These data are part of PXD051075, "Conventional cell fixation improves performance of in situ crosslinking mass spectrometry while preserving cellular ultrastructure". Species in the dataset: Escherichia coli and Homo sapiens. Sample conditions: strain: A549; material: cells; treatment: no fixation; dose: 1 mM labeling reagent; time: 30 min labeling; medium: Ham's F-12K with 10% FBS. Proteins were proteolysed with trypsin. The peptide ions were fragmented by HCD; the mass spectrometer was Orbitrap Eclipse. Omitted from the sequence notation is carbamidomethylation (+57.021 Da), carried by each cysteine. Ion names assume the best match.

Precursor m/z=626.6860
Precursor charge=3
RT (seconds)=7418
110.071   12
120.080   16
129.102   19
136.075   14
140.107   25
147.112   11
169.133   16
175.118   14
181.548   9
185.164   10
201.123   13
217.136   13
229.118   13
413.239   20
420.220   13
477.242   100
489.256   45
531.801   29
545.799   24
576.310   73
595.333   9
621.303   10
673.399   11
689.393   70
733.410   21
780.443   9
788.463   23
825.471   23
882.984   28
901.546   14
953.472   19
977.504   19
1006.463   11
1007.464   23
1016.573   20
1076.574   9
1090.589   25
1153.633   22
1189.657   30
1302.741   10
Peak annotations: 120.080 (Imm-F) | 175.118 (y1) | 201.123 (a2) | 229.118 (b2) | 576.310 (b5) | 595.333 (y11++) | 689.393 (b6) | 825.471 (y15++) | 882.984 (y16++) | 1076.574 (y10) | 1189.657 (y11) | 1302.741 (y12)
Top hit: IDLSFLIDGSTSIGKRR
Probability: 0.90
Competing matches: none close
Formula: C82H140N24O26 | Mass error: -0.5 ppm | Explained intensity: 35% | Protein match: Vitrin (VIT, Q6UXI7) | Position in protein: 292-308 | Protein's organism: Homo sapiens | Observed mass: 1877.036 Da